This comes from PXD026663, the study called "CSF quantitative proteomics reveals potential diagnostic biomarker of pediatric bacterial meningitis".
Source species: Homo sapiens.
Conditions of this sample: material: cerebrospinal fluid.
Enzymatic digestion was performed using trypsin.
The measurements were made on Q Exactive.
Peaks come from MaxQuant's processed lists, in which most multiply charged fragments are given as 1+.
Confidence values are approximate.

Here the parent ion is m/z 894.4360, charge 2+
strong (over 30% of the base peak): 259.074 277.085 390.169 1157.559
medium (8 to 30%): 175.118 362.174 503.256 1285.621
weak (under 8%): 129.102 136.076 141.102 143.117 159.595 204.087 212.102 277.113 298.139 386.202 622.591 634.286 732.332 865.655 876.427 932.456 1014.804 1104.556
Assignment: (fo)-TM(ox)LLQPAGSLGSYSYR (confidence 0.40)
Neutral mass: 1786.857 Da
Assigned peaks:
- b2, 277.085
- y11, 1157.559
- b3, 390.169
- b2-H2O, 259.074
- a3, 362.174
- y12, 1285.621
- b4, 503.256
- y1, 175.118
- Y immonium, 136.076
- y6, 732.332
- y8, 932.456